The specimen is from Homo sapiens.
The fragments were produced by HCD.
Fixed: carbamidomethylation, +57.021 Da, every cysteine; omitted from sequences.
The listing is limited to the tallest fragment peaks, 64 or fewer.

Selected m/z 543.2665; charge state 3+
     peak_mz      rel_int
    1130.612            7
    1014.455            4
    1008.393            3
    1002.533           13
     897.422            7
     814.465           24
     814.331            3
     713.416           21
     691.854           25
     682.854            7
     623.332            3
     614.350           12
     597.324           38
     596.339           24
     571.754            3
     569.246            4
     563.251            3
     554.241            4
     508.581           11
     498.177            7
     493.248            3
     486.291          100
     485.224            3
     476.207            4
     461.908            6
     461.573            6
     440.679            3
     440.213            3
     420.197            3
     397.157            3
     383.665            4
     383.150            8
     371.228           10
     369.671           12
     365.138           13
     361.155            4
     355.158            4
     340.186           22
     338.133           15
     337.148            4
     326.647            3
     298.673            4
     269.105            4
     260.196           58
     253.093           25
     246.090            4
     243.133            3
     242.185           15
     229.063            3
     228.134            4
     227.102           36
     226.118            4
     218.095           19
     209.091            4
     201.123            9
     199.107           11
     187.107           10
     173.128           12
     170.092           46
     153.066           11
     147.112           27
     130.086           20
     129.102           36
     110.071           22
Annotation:
* 147.112 = y1
* 260.196 = y2
* 486.291 = y4
* 614.350 = y5
* 713.416 = y6
* 814.465 = y7
* 1002.533 = y9
* 1130.612 = y10
* 623.332 = y11^2
* 691.854 = y12^2
* 461.573 = y12^3
* 246.090 = b2
* 383.150 = b3
* 498.177 = b4
* 814.331 = b7
* 1014.455 = b9
* 571.754 = b10^2
* 129.102 = y1-18
* 130.086 = y1-17
* 242.185 = y2-18
* 371.228 = y3-18
* 596.339 = y5-18
* 597.324 = y5-17
* 298.673 = y5-18^2
* 493.248 = y9-17^2
* 682.854 = y12-18^2
* 229.063 = b2-17
* 365.138 = b3-18
* 563.251 = b10-17^2
* 218.095 = a2
* 355.158 = a3
* 173.128 = int(TV-28)
* 199.107 = int(PE-28)
* 201.123 = int(TV)
* 209.091 = int(PE-18)
* 226.118 = int(QP)
* 227.102 = int(PE)
* 228.134 = int(VQ)
* 243.133 = int(EL)
* 253.093 = int(HD)
* 269.105 = int(MH)
* 340.186 = int(PEL)
* 110.071 = immonium H
* 461.908 = y12^3 13C
First choice: NMHDKGMTVQPELK
Probability: 99%
Monoisotopic mass: 1626.7858 Da
Mass error: -5.0 ppm
Bonds covered: 10 of 13
Protein match: NIPA-like protein 3 (NIPAL3, Q6P499)
Protein positions: 344-357
Residues whose order the peaks leave open: N1-M2, G6-M7, P11-E12